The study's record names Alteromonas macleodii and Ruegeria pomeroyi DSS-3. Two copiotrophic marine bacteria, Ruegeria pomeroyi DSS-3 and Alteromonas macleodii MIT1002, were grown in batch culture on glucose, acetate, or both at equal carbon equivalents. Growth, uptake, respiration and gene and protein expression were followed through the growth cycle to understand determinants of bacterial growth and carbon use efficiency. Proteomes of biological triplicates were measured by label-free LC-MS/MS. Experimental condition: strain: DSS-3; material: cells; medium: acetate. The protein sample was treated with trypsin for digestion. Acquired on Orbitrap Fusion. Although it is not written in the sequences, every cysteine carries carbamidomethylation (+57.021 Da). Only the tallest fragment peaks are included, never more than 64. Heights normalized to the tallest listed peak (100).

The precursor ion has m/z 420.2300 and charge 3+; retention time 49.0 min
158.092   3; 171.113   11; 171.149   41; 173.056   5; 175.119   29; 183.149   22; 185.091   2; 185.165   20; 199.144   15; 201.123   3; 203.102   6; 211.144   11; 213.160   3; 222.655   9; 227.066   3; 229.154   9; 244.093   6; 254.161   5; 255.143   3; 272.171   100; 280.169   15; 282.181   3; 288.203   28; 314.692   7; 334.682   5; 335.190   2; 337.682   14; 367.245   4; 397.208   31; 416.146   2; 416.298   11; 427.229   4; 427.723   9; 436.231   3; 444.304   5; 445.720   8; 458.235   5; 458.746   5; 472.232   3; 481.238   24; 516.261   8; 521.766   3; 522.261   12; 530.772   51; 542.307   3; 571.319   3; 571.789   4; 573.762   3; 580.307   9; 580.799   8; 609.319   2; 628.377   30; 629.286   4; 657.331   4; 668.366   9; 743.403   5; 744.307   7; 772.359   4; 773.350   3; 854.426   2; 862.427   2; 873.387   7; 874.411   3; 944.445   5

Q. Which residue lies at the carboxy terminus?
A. Arginine, symbol R.

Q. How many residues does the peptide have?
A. 11 amino acid residues.

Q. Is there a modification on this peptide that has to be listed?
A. No, there is none to report.

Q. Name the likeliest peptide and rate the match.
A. VVVATDDDRIR
Estimated confidence: very high, 99%

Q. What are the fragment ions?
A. 158.09 (y1-NH3+) | 171.11 (int. VA) | 171.15 (a2+) | 175.12 (y1+) | 199.14 (b2+) | 222.66 (y3++) | 280.17 (y4++) | 288.20 (y2+) | 337.68 (y5++) | 444.30 (y3+) | 445.72 (y7++) | 472.23 (y8-H2O++) | 481.24 (y8++) | 521.77 (y9-H2O++) | 522.26 (y9-NH3++) | 530.77 (y9++) | 542.31 (y4-NH3+) | 571.79 (y10-NH3++) | 580.31 (y10++) | 657.33 (y5-NH3+) | 772.36 (y6-NH3+) | 944.45 (y8-NH3+)

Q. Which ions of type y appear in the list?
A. y1, y2, y3, y4, y5, y7, y8, y9 and y10.